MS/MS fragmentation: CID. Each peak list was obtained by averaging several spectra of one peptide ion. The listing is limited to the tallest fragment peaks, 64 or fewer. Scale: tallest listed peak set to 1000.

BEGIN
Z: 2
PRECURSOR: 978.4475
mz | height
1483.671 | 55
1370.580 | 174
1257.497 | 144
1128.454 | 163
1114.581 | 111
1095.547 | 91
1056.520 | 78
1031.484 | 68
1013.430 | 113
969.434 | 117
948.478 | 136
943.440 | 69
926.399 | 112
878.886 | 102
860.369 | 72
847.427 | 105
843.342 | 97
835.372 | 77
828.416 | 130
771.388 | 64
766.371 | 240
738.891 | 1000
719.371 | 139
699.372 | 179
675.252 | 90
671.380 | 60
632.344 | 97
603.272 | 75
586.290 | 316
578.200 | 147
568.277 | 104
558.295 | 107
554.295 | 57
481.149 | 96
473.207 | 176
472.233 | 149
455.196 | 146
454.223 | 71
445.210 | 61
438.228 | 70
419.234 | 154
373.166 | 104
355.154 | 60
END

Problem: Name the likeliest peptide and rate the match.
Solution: {"AQSWILEDSC(cam)PDYMIK": "very high, 99%"}

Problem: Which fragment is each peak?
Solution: 586.29 [b(5)], 766.37 [y(6)], 699.37 [b(6)], 473.21 [b(4)], 1370.58 [y(11)], 1128.45 [y(9)], 455.20 [b(4)-H2O], 1257.50 [y(10)], 828.42 [b(7)], 969.43 [prec-H2O++], 1013.43 [y(8)], 926.40 [y(7)], 558.30 [a(5)], 568.28 [b(5)-H2O], 878.89 [y(14)++], 835.37 [y(13)++], 943.44 [b(8)], 445.21 [a(4)], 671.38 [a(6)], 554.30 [y(4)], 1483.67 [y(12)]

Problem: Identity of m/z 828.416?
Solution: You are looking at b(7) at m/z 828.416, which corresponds to the first 7 residues (AQSWILE), charge 1+.

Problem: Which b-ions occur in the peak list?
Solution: b4, b5, b6, b7 and b8.

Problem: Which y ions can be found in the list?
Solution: y4, y6, y7, y8, y9, y10, y11, y12, y13 and y14.